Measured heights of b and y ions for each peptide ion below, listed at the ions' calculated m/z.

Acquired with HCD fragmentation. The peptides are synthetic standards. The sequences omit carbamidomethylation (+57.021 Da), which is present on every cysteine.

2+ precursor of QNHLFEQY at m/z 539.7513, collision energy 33
	182.0812 / 100 y_1
	243.1088 / 5 b_2
	310.1397 / 8 y_2
	380.1677 / 52 b_3
	385.1850 / 13 b_6++
	493.2518 / 43 b_4
	640.3202 / 38 b_5
	769.3628 / 42 b_6
	897.4213 / 11 b_7

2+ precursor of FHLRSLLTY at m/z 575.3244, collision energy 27
	182.0812 / 53 y_1
	283.1288 / 91 y_2
	285.1346 / 66 b_2
	321.1795 / 2 b_5++
	377.7216 / 31 b_6++
	396.2129 / 5 y_3
	398.2187 / 10 b_3
	434.2636 / 60 b_7++
	484.7874 / 100 b_8++
	501.7902 / 39 y_8++
	554.3198 / 5 b_4
	641.3518 / 3 b_5
	752.4301 / 13 y_6
	754.4359 / 32 b_6
	865.5142 / 53 y_7
	867.5200 / 86 b_7
	968.5676 / 21 b_8
	1002.5731 / 2 y_8

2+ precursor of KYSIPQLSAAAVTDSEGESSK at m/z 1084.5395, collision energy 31
	147.1128 / 5 y_1
	234.1448 / 5 y_2
	292.1656 / 9 b_2
	321.1768 / 17 y_3
	379.1976 / 9 b_3
	450.2195 / 3 y_4
	492.2816 / 35 b_4
	507.2409 / 14 y_5
	636.2835 / 4 y_6
	717.3930 / 5 b_6
	723.3156 / 27 y_7
	830.4771 / 9 b_7
	838.3425 / 13 y_8
	838.9023 / 22 y_17++
	895.4443 / 3 y_18++
	917.5091 / 4 b_8
	939.3901 / 37 y_9
	1020.4920 / 6 y_20++
	1038.4586 / 20 y_10
	1059.5834 / 4 b_10
	1109.4957 / 23 y_11
	1130.6205 / 6 b_11
	1180.5328 / 19 y_12
	1229.6888 / 7 b_12
	1251.5699 / 15 y_13
	1338.6019 / 34 y_14
	1445.7634 / 5 b_14
	1451.6860 / 15 y_15
	1579.7446 / 6 y_16
	1676.7974 / 100 y_17
	1847.9021 / 4 b_18
	1876.9135 / 3 y_19

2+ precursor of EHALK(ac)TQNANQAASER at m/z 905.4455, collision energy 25
	267.1088 / 65 b_2
	338.1459 / 53 b_3
	391.1936 / 15 y_3
	451.2299 / 23 b_4
	533.2678 / 22 y_5
	621.3355 / 61 b_5
	775.3693 / 15 y_7
	846.4064 / 13 y_8
	960.4493 / 19 y_9
	1088.5079 / 23 y_10
	1189.5557 / 100 y_11
	1359.6611 / 58 y_12
	1472.7452 / 19 y_13
	1543.7823 / 17 y_14

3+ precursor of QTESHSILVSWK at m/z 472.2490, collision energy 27
	147.1128 / 31 y_1
	210.6157 / 1 y_3++
	230.1135 / 4 b_2
	260.1499 / 7 y_4++
	292.1272 / 7 b_5++
	316.6920 / 7 y_5++
	333.1921 / 27 y_2
	335.6432 / 4 b_6++
	392.1852 / 2 b_7++
	420.2242 / 85 y_3
	485.2794 / 16 y_8++
	519.2925 / 100 y_4
	528.7955 / 36 y_9++
	583.2471 / 2 b_5
	593.3168 / 26 y_10++
	632.3766 / 87 y_5
	643.8406 / 25 y_11++
	670.2791 / 3 b_6
	745.4607 / 18 y_6
	783.3632 / 1 b_7
	832.4927 / 27 y_7
	969.5516 / 2 y_8
	1056.5836 / 2 y_9

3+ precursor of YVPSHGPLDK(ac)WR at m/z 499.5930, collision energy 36
	175.1190 / 9 y_1
	263.1390 / 9 b_2
	361.1983 / 5 y_2
	428.7374 / 3 y_6++
	525.7776 / 45 y_8++
	531.3038 / 27 y_3
	569.2936 / 10 y_9++
	617.8200 / 17 y_10++
	646.3307 / 19 y_4
	759.4148 / 7 y_5
	856.4676 / 57 y_6
	913.4890 / 100 y_7
	1050.5480 / 6 y_8
	1137.5800 / 6 y_9

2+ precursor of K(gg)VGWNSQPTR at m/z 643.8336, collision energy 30
	175.1190 / 4 y_1
	342.2136 / 14 b_2
	373.2194 / 19 y_3
	399.2350 / 3 b_3
	501.2780 / 3 y_4
	585.3143 / 4 b_4
	588.3100 / 6 y_5
	699.3573 / 2 b_5
	702.3529 / 17 y_6
	888.4323 / 11 y_7
	914.4479 / 5 b_7
	945.4537 / 100 y_8
	1044.5221 / 15 y_9

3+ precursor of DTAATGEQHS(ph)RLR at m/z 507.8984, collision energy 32
	175.1190 / 21 y_1
	217.0819 / 76 b_2
	288.1190 / 26 b_3
	288.2030 / 4 y_2
	359.1561 / 9 b_4
	444.3041 / 8 y_3
	531.7457 / 33 y_8++
	582.2695 / 61 y_9++
	611.3025 / 5 y_4
	617.7880 / 87 y_10++
	653.3066 / 100 y_11++

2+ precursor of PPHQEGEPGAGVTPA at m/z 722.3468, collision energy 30
	187.1077 / 100 y_2
	288.1554 / 31 y_3
	465.2092 / 2 b_9++
	500.7278 / 7 b_10++
	529.2385 / 34 b_11++
	578.7727 / 4 b_12++
	629.2966 / 19 b_13++
	646.2944 / 2 b_6
	669.3566 / 2 y_8
	775.3369 / 26 b_7
	1000.4483 / 10 b_10
	1057.4697 / 17 b_11
	1156.5382 / 27 b_12
	1257.5858 / 38 b_13

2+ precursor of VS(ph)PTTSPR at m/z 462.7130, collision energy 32
	175.1190 / 4 y_1
	267.0740 / 19 b_2
	272.1717 / 10 y_2
	329.6796 / 35 y_6++
	359.2037 / 23 y_3
	460.2514 / 59 y_4
	561.2991 / 100 y_5
	658.3519 / 75 y_6
	825.3502 / 3 y_7

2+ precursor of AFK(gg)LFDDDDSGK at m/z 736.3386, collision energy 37
	147.1128 / 17 y_1
	204.1343 / 30 y_2
	219.1128 / 8 b_2
	291.1663 / 71 y_3
	406.1932 / 40 y_4
	461.2507 / 85 b_3
	521.2202 / 33 y_5
	574.3348 / 10 b_4
	627.2858 / 4 y_10++
	636.2471 / 44 y_6
	721.4032 / 2 b_5
	751.2740 / 50 y_7
	898.3425 / 100 y_8
	1011.4266 / 69 y_9
	1253.5645 / 8 y_10